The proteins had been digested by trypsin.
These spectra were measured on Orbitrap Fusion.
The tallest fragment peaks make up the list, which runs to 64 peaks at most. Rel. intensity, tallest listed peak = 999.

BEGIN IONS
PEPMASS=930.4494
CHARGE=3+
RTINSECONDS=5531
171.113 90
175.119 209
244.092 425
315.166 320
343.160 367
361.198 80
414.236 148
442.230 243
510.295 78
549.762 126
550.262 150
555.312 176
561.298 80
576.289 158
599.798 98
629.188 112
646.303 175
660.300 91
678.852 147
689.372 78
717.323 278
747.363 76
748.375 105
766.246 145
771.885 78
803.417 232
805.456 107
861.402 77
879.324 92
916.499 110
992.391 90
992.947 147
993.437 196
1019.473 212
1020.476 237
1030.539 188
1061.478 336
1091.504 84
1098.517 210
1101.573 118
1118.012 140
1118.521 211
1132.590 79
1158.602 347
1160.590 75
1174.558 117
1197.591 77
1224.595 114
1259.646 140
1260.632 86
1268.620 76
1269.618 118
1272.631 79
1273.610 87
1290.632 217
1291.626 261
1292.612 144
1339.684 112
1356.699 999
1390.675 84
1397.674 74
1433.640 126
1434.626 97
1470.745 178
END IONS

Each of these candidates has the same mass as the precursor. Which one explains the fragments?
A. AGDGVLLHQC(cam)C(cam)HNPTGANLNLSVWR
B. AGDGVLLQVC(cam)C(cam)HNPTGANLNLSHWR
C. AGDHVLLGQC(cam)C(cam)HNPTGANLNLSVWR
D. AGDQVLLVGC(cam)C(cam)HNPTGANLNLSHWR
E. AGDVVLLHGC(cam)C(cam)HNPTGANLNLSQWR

E, i.e. AGDVVLLHGC(cam)C(cam)HNPTGANLNLSQWR. b and y ions that find a matching peak: 4 for A, 4 for B, 4 for C, 4 for D and 25 for E.

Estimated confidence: 99%
Ion assignments: 175.119 y1; 244.092 b3; 315.166 a4; 343.160 b4; 361.198 y2; 414.236 a5; 442.230 b5; 555.312 b6; 576.289 y4; 660.300 b12(2+); 678.852 y12(2+); 689.372 y5; 717.323 b13(2+); 803.417 y6; 805.456 b8; 916.499 y7; 992.947 y17(2+); 1030.539 y8; 1061.478 y18(2+); 1098.517 b21-H2O(2+); 1101.573 y9; 1118.012 y19(2+); 1118.521 y19(2+)+i; 1158.602 y10; 1174.558 y20(2+); 1259.646 y11; 1339.684 y12-NH3; 1356.699 y12; 1433.640 b13; 1470.745 y13
Probable co-eluting peptide: AASRPVNDSAEVAQVGTISANGESEIGR, 3+, precursor 929.12. Ions: 561.298 y5; 747.363 y7; 861.402 y8; 1019.473 y10; 1197.591 b12; 1268.620 b13; 1290.632 y13